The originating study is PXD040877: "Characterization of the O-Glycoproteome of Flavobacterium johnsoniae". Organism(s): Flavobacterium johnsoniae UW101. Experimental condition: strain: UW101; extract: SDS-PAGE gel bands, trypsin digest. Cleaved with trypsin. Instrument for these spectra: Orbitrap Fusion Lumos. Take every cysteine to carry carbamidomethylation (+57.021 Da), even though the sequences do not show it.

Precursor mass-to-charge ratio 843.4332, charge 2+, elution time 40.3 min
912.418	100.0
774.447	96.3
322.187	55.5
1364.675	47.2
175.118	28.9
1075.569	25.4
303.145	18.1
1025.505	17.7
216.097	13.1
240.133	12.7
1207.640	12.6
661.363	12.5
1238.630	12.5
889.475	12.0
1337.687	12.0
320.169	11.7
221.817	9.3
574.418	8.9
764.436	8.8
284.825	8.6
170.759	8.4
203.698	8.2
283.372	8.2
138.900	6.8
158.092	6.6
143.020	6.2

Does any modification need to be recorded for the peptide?
No.

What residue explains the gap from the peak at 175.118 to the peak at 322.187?
It works out to 147.069, which fits phenylalanine (F) (residue mass 147.068).

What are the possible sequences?
1. YRQYSVDLPIEFR, high, 99%

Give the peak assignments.
y1-NH3 at 158.092 | y1 at 175.118 | b2-NH3 at 303.145 | b2 at 320.169 | y2 at 322.187 | y5 at 661.363 | y6 at 774.447 | y7 at 889.475 | b7 at 912.418 | b8 at 1025.505 | y9 at 1075.569 | y10 at 1238.630 | b11 at 1364.675

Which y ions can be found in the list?
y1, y2, y5, y6, y7, y9 and y10.

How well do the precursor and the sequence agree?
The calculated m/z equals 843.4359; accordingly, the error equals -3.2 ppm.